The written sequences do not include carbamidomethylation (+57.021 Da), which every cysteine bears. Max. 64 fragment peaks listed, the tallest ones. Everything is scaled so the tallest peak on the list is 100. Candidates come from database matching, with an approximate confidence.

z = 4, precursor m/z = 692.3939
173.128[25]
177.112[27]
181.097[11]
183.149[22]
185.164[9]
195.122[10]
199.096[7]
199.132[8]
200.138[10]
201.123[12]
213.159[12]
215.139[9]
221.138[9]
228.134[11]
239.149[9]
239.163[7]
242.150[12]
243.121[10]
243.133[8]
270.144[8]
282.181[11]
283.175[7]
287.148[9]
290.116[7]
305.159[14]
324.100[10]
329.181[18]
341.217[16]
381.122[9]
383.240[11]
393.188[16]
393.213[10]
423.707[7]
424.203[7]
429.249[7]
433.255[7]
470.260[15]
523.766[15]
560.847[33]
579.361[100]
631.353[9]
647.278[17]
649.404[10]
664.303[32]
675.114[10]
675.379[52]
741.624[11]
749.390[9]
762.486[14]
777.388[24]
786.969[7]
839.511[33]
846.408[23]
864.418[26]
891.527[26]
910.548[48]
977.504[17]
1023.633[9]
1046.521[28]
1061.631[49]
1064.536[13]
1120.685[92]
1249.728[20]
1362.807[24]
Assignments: y5 579.361, y10 1120.685, y8 910.548, y10^2 560.847, y7 839.511, b6 664.303, b10-H2O 1046.521, b8 864.418, int(IS-CO) 173.128, b7 777.388, y12 1362.807, b8-H2O 846.408, y11 1249.728, int(SLQ) 329.181, b9 977.504, b6-NH3 647.278, int(LQV) 341.217, b10-H2O^2 523.766, int(QVLE) 470.260, b10 1064.536, int(IS) 201.123, int(VL) 213.159, int(LQ) 242.150, y3 383.240, int(PIA) 282.181, int(NI) 228.134, int(NI-CO) 200.138, int(LE-CO) 215.139, int(VL-CO) 185.164, a7 749.390, y9 1023.633, int(LE) 243.133, int(PIAF) 429.249, b8-NH3^2 424.203, b8-H2O^2 423.707, int(PVHV) 433.255
ID: KNYSGNISISLQVLEPIAFIPVHVK
Posterior probability: 0.99
Modified residues: none
Calculated monoisotopic mass: 2765.5480 Da
Mass error: -0.5 ppm
Bonds covered: 13 of 24
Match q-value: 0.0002
Measured neutral mass: 2765.546 Da
Stretches of unproven order: K1-N6, L11-V13, F19-I20, P21-V22, H23-K25

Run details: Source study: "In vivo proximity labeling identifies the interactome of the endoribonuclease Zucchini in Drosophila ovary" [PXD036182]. Sample organism: Drosophila melanogaster. The sample: material: ovary; extract: streptavidin-enriched biotinylated peptides. The digestion used trypsin. Spectra were acquired by HCD fragmentation; the instrument was Orbitrap Eclipse.